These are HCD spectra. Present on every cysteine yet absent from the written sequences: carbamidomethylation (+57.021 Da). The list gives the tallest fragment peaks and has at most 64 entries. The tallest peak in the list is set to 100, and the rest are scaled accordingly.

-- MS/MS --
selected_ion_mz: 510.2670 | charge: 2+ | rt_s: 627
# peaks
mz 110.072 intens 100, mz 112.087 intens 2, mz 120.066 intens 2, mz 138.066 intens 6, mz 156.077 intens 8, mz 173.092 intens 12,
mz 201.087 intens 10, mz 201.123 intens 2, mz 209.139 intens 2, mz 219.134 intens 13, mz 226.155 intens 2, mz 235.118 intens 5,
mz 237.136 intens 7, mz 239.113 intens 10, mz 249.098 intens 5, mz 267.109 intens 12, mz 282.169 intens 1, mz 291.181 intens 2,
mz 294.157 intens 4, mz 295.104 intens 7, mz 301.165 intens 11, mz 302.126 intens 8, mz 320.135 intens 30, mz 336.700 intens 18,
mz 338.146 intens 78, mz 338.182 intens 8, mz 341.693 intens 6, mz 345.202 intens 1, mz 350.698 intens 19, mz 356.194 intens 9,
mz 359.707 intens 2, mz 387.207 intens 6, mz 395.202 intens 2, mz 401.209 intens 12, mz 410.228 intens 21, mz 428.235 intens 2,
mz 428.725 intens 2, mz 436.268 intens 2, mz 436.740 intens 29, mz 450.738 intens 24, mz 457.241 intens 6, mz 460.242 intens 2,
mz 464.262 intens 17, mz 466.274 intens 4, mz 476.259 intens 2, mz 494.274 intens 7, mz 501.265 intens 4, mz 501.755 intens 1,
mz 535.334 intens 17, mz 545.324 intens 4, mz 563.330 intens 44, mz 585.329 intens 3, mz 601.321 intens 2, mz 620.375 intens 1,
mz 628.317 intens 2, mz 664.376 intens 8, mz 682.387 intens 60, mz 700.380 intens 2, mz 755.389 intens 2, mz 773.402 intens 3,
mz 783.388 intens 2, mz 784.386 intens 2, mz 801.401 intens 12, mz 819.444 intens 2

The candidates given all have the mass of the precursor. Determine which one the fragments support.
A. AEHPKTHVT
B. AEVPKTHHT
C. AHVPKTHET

Pick A, AEHPKTHVT.

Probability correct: 99%
Assigned peaks:
120.066 → y1
219.134 → y2
356.194 → y3
457.241 → y4
682.387 → y6
819.444 → y7
410.228 → y7(2+)
201.087 → b2
338.146 → b3
801.401 → b7
450.738 → b8(2+)
201.123 → y2-H2O
338.182 → y3-H2O
664.376 → y6-H2O
320.135 → b3-H2O
783.388 → b7-H2O
173.092 → a2
773.402 → a7
501.265 → parent-H2O(2+)
501.755 → parent-NH3(2+)
209.139 → internal HV-CO
226.155 → internal PK
235.118 → internal HP
237.136 → internal HV
239.113 → internal TH
249.098 → internal EH-H2O
267.109 → internal EH
464.262 → internal HPKT
563.330 → internal PKTHV
110.072 → immonium H